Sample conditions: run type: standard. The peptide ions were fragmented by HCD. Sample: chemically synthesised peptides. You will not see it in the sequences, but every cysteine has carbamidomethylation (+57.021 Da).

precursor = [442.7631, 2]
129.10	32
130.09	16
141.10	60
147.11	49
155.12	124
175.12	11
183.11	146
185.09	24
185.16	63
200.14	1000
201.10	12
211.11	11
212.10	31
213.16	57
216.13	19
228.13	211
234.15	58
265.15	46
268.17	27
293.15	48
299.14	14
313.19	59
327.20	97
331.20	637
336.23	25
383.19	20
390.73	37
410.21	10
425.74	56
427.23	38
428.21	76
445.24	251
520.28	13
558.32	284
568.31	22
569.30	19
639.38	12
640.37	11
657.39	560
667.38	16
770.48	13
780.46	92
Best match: NIVINPSK
Confidence: very strong
Calculated mass: 883.5127 Da; Precursor mass error: -1.2 ppm; Residues the ladder does not order: none
Fragment annotation: 200.14 a2+; 331.20 y3+; 657.39 y6+; 558.32 y5+; 445.24 y4+; 228.13 b2+; 327.20 b3+; 428.21 y4-NH3+; 185.16 int(IV-CO); 313.19 y3-H2O+; 234.15 y2+; 213.16 int(IV); 147.11 y1+; 427.23 y4-H2O+; 129.10 y1-H2O+; 212.10 int(NP); 185.09 int(PS); 216.13 y2-H2O+; 130.09 y1-NH3+; 299.14 int(NPS); 770.48 y7+; 639.38 y6-H2O+; 640.37 y6-NH3+; 211.11 b2-NH3+